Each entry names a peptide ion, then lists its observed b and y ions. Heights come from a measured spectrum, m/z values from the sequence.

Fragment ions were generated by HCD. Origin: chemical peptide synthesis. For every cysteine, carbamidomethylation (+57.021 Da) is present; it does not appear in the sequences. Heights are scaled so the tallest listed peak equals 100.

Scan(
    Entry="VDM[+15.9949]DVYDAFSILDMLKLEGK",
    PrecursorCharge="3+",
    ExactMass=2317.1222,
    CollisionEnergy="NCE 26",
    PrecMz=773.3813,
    msms={147.113: (17, "y1"), 204.134: (22, "y2"), 215.103: (33, "b2"), 362.138: (19, "b3"), 446.261: (7, "y4"), 477.165: (22, "b4"), 574.356: (6, "y5"), 576.233: (23, "b5"), 732.910: (18, "y13++"), 790.424: (25, "y14++"), 871.955: (100, "y15++"), 921.490: (43, "y16++"), 933.507: (32, "y8"), 979.003: (41, "y17++"), 1046.591: (35, "y9"), 1052.521: (58, "y18++"), 1110.034: (44, "y19++")}
)

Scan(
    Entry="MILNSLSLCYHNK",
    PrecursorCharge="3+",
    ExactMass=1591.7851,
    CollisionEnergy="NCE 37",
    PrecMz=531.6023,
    msms={147.113: (59, "y1"), 245.132: (54, "b2"), 261.156: (42, "y2"), 358.216: (8, "b3"), 361.158: (16, "y5++"), 398.215: (58, "y3"), 517.758: (11, "y8++"), 561.274: (45, "y9++"), 561.278: (45, "y4"), 618.296: (7, "y10++"), 721.309: (59, "y5"), 834.393: (35, "y6"), 921.425: (100, "y7"), 1034.509: (26, "y8"), 1121.541: (28, "y9"), 1235.584: (10, "y10")}
)

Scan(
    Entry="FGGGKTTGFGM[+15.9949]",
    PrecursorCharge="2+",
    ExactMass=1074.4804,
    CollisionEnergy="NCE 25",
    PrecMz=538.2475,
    msms={166.053: (67, "y1"), 205.097: (41, "b2"), 223.075: (100, "y2"), 262.119: (7, "b3"), 319.140: (3, "b4"), 370.143: (14, "y3"), 407.692: (1, "y8++"), 427.165: (11, "y4"), 436.203: (7, "y9++"), 447.235: (8, "b5"), 455.725: (7, "b10++"), 464.713: (9, "y10++"), 528.212: (8, "y5"), 548.283: (7, "b6"), 629.260: (5, "y6"), 649.330: (15, "b7"), 706.352: (18, "b8"), 757.355: (4, "y7"), 814.376: (7, "y8"), 853.420: (54, "b9"), 871.398: (41, "y9"), 910.442: (33, "b10"), 928.419: (51, "y10")}
)

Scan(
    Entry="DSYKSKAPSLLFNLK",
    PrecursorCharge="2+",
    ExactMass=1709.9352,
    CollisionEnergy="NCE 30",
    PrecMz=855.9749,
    msms={147.113: (42, "y1"), 203.066: (7, "b2"), 260.197: (27, "y2"), 366.130: (8, "b3"), 374.240: (38, "y3"), 494.225: (10, "b4"), 521.308: (32, "y4"), 581.257: (27, "b5"), 595.824: (8, "b11++"), 634.392: (13, "y5"), 669.359: (7, "b12++"), 673.414: (28, "y12++"), 709.352: (27, "b6"), 726.380: (20, "b13++"), 754.945: (13, "y13++"), 780.389: (37, "b7"), 782.922: (15, "b14++"), 798.461: (57, "y14++"), 834.508: (6, "y7"), 931.561: (100, "y8"), 1002.598: (62, "y9"), 1077.557: (9, "b10"), 1130.693: (22, "y10"), 1190.642: (16, "b11"), 1217.725: (55, "y11"), 1337.710: (7, "b12")}
)

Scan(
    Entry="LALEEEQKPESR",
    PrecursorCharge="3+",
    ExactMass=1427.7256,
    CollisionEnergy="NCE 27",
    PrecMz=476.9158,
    msms={175.119: (1, "y1"), 185.128: (21, "b2"), 244.627: (1, "y4++"), 262.151: (8, "y2"), 298.213: (2, "b3"), 308.674: (1, "y5++"), 372.704: (1, "y6++"), 391.194: (1, "y3"), 427.255: (1, "b4"), 437.225: (3, "y7++"), 471.251: (1, "b8++"), 488.246: (21, "y4"), 501.746: (15, "y8++"), 566.267: (28, "y9++"), 616.341: (5, "y5"), 622.810: (100, "y10++"), 658.328: (59, "y11++"), 744.400: (4, "y6"), 873.442: (3, "y7"), 1002.485: (4, "y8"), 1131.528: (1, "y9")}
)

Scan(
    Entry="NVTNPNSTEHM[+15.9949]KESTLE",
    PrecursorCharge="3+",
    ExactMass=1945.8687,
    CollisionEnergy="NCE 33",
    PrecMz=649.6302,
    msms={148.060: (30, "y1"), 214.119: (51, "b2"), 261.145: (19, "y2"), 315.166: (14, "b3"), 362.192: (5, "y3"), 449.224: (3, "y4"), 640.305: (9, "b6"), 706.362: (15, "y6"), 711.314: (4, "y12++"), 759.841: (100, "y13++"), 816.862: (15, "y14++"), 853.397: (8, "y7"), 867.386: (34, "y15++"), 900.415: (5, "b16++"), 990.456: (9, "y8"), 1220.546: (6, "y10"), 1518.674: (6, "y13")}
)

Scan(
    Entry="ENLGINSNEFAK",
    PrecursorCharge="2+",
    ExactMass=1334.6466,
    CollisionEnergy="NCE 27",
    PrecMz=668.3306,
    msms={147.113: (8, "y1"), 218.150: (9, "y2"), 244.093: (61, "b2"), 357.177: (12, "b3"), 365.218: (11, "y3"), 405.193: (1, "y7++"), 414.198: (13, "b4"), 461.735: (3, "y8++"), 490.246: (1, "y9++"), 494.261: (4, "y4"), 527.282: (6, "b5"), 546.788: (17, "y10++"), 603.809: (2, "y11++"), 608.304: (8, "y5"), 641.325: (1, "b6"), 695.336: (24, "y6"), 728.357: (1, "b7"), 809.379: (100, "y7"), 842.400: (1, "b8"), 922.463: (21, "y8"), 971.443: (1, "b9"), 979.484: (72, "y9"), 1092.568: (19, "y10"), 1118.511: (1, "b10"), 1189.548: (1, "b11"), 1206.611: (1, "y11")}
)

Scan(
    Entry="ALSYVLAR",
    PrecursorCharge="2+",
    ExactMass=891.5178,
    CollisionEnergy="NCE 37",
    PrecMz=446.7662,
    msms={175.119: (38, "y1"), 185.128: (31, "b2"), 246.156: (9, "y2"), 272.160: (4, "b3"), 359.240: (25, "y3"), 458.309: (41, "y4"), 534.292: (1, "b5"), 621.372: (26, "y5"), 708.404: (100, "y6"), 821.488: (2, "y7")}
)

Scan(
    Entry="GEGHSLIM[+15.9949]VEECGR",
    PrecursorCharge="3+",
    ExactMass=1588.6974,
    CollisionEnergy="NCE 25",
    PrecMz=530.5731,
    msms={175.119: (3, "y1"), 187.071: (3, "b2"), 232.140: (10, "y2"), 325.632: (4, "y5++"), 347.680: (7, "b7++"), 392.171: (24, "y3"), 421.197: (61, "b8++"), 448.684: (33, "y7++"), 468.184: (1, "b5"), 470.731: (25, "b9++"), 505.226: (5, "y8++"), 521.214: (84, "y4"), 535.253: (8, "b10++"), 581.268: (20, "b6"), 599.774: (2, "b11++"), 650.256: (100, "y5"), 694.352: (52, "b7"), 702.324: (8, "y12++"), 749.325: (84, "y6"), 841.387: (40, "b8"), 896.360: (17, "y7"), 940.456: (15, "b9"), 1069.498: (1, "b10")}
)

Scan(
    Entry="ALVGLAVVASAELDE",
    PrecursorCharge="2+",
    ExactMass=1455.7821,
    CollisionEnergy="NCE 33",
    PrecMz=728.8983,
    msms={148.060: (85, "y1"), 185.128: (38, "b2"), 263.087: (100, "y2"), 284.197: (16, "b3"), 341.218: (49, "b4"), 376.171: (35, "y3"), 454.302: (40, "b5"), 525.340: (65, "b6"), 624.408: (64, "b7"), 723.476: (16, "b8")}
)

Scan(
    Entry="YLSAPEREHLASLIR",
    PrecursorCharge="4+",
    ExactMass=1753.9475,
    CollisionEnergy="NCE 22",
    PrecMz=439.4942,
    msms={175.119: (1, "y1"), 277.155: (8, "b2"), 280.182: (1, "y5++"), 288.203: (1, "y2"), 336.724: (1, "y6++"), 361.845: (1, "b9+++"), 365.552: (1, "y9+++"), 399.540: (1, "b10+++"), 401.287: (1, "y3"), 405.253: (1, "y7++"), 423.219: (1, "b11+++"), 440.918: (31, "y11+++"), 452.230: (1, "b12+++"), 464.597: (5, "y12+++"), 488.319: (8, "y4"), 493.607: (100, "y13+++"), 531.302: (34, "y14+++"), 542.265: (3, "b9++"), 547.825: (1, "y9++"), 559.356: (8, "y5"), 598.807: (1, "b10++"), 612.346: (1, "y10++"), 634.325: (1, "b11++"), 660.873: (23, "y11++"), 672.440: (2, "y6"), 677.841: (1, "b12++"), 696.391: (3, "y12++"), 739.907: (4, "y13++")}
)